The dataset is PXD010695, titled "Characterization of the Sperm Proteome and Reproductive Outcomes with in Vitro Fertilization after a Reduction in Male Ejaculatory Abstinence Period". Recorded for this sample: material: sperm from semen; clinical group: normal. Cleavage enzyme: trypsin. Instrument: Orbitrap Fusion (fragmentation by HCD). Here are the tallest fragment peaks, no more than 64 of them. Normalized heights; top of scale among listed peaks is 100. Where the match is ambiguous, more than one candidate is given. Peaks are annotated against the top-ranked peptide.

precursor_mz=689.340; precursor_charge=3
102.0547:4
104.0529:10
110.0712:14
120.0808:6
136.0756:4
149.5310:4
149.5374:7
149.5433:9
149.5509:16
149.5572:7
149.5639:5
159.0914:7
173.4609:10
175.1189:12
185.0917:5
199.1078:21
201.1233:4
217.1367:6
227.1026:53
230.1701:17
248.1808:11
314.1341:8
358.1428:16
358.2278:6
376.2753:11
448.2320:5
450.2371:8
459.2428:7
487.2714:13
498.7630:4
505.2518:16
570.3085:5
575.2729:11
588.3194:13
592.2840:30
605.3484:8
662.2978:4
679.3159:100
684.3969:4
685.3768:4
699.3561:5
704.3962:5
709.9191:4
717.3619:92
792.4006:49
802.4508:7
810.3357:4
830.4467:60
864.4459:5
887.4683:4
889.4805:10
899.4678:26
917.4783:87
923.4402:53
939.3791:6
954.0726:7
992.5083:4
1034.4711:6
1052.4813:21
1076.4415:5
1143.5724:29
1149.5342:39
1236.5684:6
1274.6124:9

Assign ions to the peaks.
{"679.3159": "y6", "717.3619": "b4", "917.4783": "b6", "830.4467": "b5", "227.1026": "int(PE)", "923.4402": "y8", "792.4006": "y7", "1149.5342": "y10", "592.2840": "y5", "1143.5724": "b8", "899.4678": "b6-H2O", "1052.4813": "y9", "199.1078": "int(PE-CO)", "230.1701": "cleaved tag", "505.2518": "y4", "358.1428": "int(PEM)", "588.3194": "b3", "487.2714": "b2", "175.1189": "y1", "575.2729": "y10 2+", "104.0529": "imm. M", "889.4805": "a6", "1274.6124": "b9", "314.1341": "int(SPE)", "802.4508": "a5", "159.0914": "imm. W", "1034.4711": "y9-H2O", "358.2278": "b1", "1236.5684": "y11", "570.3085": "b3-H2O", "185.0917": "int(SP)", "699.3561": "b4-H2O", "448.2320": "y3", "102.0547": "imm. E", "201.1233": "int(LS)"}

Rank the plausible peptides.
[TMT6plex]-QETELSPEMISSGSWR 99%